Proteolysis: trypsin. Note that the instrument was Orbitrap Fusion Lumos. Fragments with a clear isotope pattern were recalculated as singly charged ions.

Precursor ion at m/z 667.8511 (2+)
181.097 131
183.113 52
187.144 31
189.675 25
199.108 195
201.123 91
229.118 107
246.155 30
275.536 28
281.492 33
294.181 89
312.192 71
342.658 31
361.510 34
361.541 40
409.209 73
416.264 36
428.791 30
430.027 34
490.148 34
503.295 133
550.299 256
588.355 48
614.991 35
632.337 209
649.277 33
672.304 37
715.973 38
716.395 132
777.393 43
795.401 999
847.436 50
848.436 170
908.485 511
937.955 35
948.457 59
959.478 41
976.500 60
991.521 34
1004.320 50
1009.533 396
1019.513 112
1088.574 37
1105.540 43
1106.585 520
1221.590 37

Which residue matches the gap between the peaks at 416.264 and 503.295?
Gap 87.031: serine (S), residue mass 87.032.

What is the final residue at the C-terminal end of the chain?
Arginine, R.

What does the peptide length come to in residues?
The peptide has 11 residues.

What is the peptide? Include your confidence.
LDPTIYESIQR, probability 0.99

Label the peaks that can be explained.
y(6) 795.401
y(9) 1106.585
y(7) 908.485
y(8) 1009.533
y(5) 632.337
int PT 199.108
y(4) 503.295
int PT-H2O 181.097
b(2) 229.118
a(2) 201.123
int PTI-H2O 294.181
b(4)-H2O 409.209
int PTI 312.192
y(6)-H2O 777.393
y(9)-H2O 1088.574
y(3) 416.264
y(8)-H2O 991.521